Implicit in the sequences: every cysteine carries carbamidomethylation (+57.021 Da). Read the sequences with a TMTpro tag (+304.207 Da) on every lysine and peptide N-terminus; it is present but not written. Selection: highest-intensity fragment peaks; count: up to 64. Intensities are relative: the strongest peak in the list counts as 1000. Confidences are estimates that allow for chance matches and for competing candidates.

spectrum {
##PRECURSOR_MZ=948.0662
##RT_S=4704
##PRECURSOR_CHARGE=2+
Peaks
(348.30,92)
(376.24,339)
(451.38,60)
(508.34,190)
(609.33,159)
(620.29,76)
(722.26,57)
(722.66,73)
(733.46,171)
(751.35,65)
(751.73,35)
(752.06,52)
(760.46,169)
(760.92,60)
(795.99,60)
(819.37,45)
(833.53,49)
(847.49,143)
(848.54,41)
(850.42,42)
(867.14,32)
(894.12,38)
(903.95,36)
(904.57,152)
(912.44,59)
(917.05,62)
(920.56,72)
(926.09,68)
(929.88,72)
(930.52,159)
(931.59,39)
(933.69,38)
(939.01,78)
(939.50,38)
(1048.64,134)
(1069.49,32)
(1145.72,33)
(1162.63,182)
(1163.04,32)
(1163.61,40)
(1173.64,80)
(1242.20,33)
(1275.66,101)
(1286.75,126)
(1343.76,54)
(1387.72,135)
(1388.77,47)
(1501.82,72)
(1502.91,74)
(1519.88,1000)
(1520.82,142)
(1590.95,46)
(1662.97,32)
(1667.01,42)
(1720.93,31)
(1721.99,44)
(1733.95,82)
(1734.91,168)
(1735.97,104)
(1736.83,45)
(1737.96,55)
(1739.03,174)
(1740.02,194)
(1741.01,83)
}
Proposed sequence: APFLNTPQLTGK
Estimated confidence: confident, 99%
PTMs: only the fixed ones | Elemental formula: C75[13C]14H145N17[15N]4O23 | Mass error: +0.3 ppm | Stretches of unproven order: P2-F3, T6-P7
Peak labels:
y(11) 1519.88
b(1) 376.24
y(2) 508.34
y(8) 1162.63
b(4) 733.46
y(11)²⁺ 760.46
y(3) 609.33
b(6)-H2O or y(6)-NH3 930.52
b(5) 847.49
y(11) 13C 1520.82
b(10) 1387.72
y(7) 1048.64
b(9) 1286.75
y(9) 1275.66
a(1) 348.30
b(8) 1173.64
precursor-H2O²⁺ 939.01
b(3) 620.29
y(11)-NH3 1502.91
y(11)-H2O 1501.82
a(6) 920.56
y(1) 451.38
y(5)-NH3 833.53
b(10) 13C 1388.77
y(5) 850.42
b(5) 13C 848.54

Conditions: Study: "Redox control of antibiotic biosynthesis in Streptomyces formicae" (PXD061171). In terms of species, the sample is from Streptomyces formicae. Conditions of this sample: material: whole-cell biomass; medium: SFM agar; time: 5 days growth. Protease: trypsin. The fragmentation method was CID, and the measurements were made on Orbitrap Eclipse. Fragment masses are of low resolution, good to about 0.5 m/z.